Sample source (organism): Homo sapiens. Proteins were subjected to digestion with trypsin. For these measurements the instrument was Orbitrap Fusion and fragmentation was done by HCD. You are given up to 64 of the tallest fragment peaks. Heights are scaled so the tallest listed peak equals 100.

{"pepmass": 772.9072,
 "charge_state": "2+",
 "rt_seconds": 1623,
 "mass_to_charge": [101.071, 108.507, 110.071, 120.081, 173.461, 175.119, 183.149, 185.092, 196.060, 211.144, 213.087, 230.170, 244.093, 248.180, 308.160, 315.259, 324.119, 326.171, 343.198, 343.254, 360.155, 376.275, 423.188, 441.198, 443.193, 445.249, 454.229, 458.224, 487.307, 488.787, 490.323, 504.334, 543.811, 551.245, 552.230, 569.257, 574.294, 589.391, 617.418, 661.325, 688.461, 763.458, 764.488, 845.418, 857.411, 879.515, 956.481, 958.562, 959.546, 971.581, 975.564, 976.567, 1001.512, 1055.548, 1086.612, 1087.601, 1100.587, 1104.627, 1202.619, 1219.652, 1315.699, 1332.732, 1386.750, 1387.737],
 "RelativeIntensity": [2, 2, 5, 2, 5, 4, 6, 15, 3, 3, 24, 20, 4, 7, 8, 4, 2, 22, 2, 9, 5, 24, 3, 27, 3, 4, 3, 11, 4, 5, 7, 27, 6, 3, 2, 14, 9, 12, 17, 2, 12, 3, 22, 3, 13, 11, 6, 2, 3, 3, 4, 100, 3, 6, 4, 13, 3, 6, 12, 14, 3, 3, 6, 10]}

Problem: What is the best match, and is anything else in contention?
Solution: DPLDQPDFLQK(+229.16)
How sure: probable

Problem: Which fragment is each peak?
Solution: y1 376.275 | y2 504.334 | y3 617.418 | y4 764.488 | y5 879.515 | y6 976.567 | y6^2 488.787 | y7 1104.627 | y8 1219.652 | y9 1332.732 | b2 213.087 | b3 326.171 | b4 441.198 | b5 569.257 | y2-NH3 487.307 | y6-H2O 958.562 | y6-NH3 959.546 | y7-H2O 1086.612 | y7-NH3 1087.601 | y7-H2O^2 543.811 | y8-NH3 1202.619 | y9-NH3 1315.699 | b3-H2O 308.160 | b4-H2O 423.188 | b5-H2O 551.245 | b5-NH3 552.230 | a2 185.092 | int(PL-CO) 183.149 | int(PL) 211.144 | int(DQ) 244.093 | int(PDF) 360.155 | int(PLDQ) 454.229 | imm(Q) 101.071 | imm(F) 120.081 | cleaved tag 230.170

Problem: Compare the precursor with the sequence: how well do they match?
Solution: The deviation from the calculated m/z of 772.9115 is -5.6 ppm.